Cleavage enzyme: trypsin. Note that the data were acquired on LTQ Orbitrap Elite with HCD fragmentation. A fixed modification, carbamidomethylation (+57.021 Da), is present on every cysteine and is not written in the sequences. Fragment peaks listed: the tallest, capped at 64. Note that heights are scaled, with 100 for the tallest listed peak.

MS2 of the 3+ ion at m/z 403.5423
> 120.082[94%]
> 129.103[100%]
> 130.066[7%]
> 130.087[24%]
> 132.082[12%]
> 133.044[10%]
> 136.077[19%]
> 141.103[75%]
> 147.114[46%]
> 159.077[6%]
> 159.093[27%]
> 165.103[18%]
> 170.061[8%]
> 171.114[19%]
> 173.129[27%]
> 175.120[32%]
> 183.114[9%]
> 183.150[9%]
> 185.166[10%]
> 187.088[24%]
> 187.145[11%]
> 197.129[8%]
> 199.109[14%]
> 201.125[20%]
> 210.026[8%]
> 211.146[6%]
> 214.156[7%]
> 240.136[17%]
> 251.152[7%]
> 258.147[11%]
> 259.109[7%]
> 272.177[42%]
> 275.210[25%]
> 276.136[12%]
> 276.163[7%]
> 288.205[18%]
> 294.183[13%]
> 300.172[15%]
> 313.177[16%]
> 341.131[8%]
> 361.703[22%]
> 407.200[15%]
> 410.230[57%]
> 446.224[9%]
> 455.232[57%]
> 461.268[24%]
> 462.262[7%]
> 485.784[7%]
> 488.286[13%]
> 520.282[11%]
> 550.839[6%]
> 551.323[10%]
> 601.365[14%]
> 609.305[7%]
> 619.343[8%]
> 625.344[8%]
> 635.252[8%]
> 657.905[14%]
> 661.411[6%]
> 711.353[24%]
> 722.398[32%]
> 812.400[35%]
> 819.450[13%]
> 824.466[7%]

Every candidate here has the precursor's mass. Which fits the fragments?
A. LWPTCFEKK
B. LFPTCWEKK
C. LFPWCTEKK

Option A.

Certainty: 99%
Ions assigned:
120.082,immonium F
129.103,y1-H2O
130.087,y1-NH3
133.044,immonium C(cam)
147.114,y1
159.093,immonium W
272.177,a2
275.210,y2
276.163,y4^2
300.172,b2
446.224,y7-H2O^2
455.232,y7^2
551.323,y4
635.252,int. PTCFE
711.353,y5
812.400,y6